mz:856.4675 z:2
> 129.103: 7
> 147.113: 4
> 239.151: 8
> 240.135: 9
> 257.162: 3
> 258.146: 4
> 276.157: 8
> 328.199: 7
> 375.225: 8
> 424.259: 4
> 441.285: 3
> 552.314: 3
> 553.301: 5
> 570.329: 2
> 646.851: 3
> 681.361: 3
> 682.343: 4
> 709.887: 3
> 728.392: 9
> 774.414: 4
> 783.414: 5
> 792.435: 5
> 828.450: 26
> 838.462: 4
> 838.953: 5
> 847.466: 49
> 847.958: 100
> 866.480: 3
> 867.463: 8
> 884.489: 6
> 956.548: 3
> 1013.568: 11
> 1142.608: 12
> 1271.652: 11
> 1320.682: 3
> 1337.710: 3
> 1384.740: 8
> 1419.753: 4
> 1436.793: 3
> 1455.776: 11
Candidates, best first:
1. QKALEEGKPENIVEK | 99%
Calculated monoisotopic mass: 1710.9152 Da
Bond coverage: 11 of 14
Source protein: Elongation factor Ts (tsf, Q72DQ6)
Location: 209-223
Organism: Nitratidesulfovibrio vulgaris
Residues whose order the peaks leave open: P9-I12
Interpreted peaks: precursor-NH3++ 847.958 | precursor-H2O++ 847.466 | y7 828.450 | y10 1142.608 | y9 1013.568 | y13 1455.776 | y11 1271.652 | b2-NH3 240.135 | y13++ 728.392 | b8-NH3 867.463 | y2 276.157 | b2-H2O 239.151 | y12 1384.740 | y3 375.225 | y1-H2O 129.103 | b3 328.199 | b8 884.489 | b5-NH3 553.301 | y14++ 792.435 | b14++ 783.414 | b6-NH3 682.343 | b13-NH3 1419.753 | b14-H2O++ 774.414 | y2-H2O 258.146 | b4-NH3 424.259 | y1 147.113 | b8-H2O 866.480 | b13-H2O++ 709.887 | y8 956.548 | b12-NH3 1320.682 | b13 1436.793 | b6-H2O 681.361 | b5-H2O 552.314 | b4 441.285 | b2 257.162 | b12 1337.710 | b5 570.329

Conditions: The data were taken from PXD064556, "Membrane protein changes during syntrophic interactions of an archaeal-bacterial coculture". Organisms in this study: Nitratidesulfovibrio vulgaris str. Hildenborough and Methanococcus maripaludis S2. Experimental condition: material: whole cells; medium: CCMA medium, anaerobic, 37 °C; time: stationary phase. Protease used: trypsin. The fragmentation method was HCD, and the measurements were made on Orbitrap Exploris 480.